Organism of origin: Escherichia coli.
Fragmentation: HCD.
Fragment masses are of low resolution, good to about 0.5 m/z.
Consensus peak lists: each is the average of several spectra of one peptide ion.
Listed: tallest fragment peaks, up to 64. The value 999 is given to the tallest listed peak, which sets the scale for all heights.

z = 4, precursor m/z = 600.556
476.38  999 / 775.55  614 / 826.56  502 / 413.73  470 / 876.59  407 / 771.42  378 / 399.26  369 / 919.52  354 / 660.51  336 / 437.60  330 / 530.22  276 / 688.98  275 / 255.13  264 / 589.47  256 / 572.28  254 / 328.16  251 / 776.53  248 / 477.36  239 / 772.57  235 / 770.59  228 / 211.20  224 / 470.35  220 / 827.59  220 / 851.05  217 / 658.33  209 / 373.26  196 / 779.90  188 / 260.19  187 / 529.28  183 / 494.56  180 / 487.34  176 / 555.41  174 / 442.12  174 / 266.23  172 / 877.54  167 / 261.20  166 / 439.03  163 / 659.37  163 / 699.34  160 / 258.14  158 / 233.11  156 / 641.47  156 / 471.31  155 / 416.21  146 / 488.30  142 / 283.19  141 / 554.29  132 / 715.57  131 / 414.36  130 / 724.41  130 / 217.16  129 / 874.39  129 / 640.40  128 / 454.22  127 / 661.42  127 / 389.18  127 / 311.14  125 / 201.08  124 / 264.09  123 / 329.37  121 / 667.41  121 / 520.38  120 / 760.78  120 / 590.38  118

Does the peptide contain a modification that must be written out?
Yes. What should be reported: a heavy SILAC label on L17.

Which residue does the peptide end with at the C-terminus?
Lysine (K)

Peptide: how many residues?
Its length is 21 residues.

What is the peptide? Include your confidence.
AQQAMQLMQESNYTDAL[Label:13C(6)]PLLK, 0.99

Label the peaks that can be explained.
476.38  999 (n/a) / 775.55  614 (y7) / 826.56  502 (n/a) / 413.73  470 (n/a) / 876.59  407 (y8) / 771.42  378 (b7) / 399.26  369 (b4) / 919.52  354 (n/a) / 660.51  336 (y6) / 437.60  330 (n/a) / 530.22  276 (b5) / 688.98  275 (n/a) / 255.13  264 (n/a) / 589.47  256 (y5) / 572.28  254 (n/a) / 328.16  251 (b3) / 776.53  248 (y7 iso1) / 477.36  239 (n/a) / 772.57  235 (b7 iso1) / 770.59  228 (n/a) / 211.20  224 (n/a) / 470.35  220 (y4) / 827.59  220 (n/a) / 851.05  217 (n/a) / 658.33  209 (b6) / 373.26  196 (y3) / 779.90  188 (n/a) / 260.19  187 (y2) / 529.28  183 (n/a) / 494.56  180 (n/a) / 487.34  176 (n/a) / 555.41  174 (n/a) / 442.12  174 (n/a) / 266.23  172 (n/a) / 877.54  167 (y8 iso1) / 261.20  166 (n/a) / 439.03  163 (n/a) / 659.37  163 (n/a) / 699.34  160 (n/a) / 258.14  158 (n/a) / 233.11  156 (n/a) / 641.47  156 (n/a) / 471.31  155 (n/a) / 416.21  146 (n/a) / 488.30  142 (n/a) / 283.19  141 (n/a) / 554.29  132 (n/a) / 715.57  131 (n/a) / 414.36  130 (n/a) / 724.41  130 (n/a) / 217.16  129 (n/a) / 874.39  129 (n/a) / 640.40  128 (n/a) / 454.22  127 (n/a) / 661.42  127 (y6 iso1) / 389.18  127 (n/a) / 311.14  125 (b3-17) / 201.08  124 (n/a) / 264.09  123 (n/a) / 329.37  121 (n/a) / 667.41  121 (n/a) / 520.38  120 (y9^2+) / 760.78  120 (n/a) / 590.38  118 (y5 iso1)

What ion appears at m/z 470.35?
Peak at m/z 470.35, assigned y4: the last 4 residues (PLLK), charge 1+.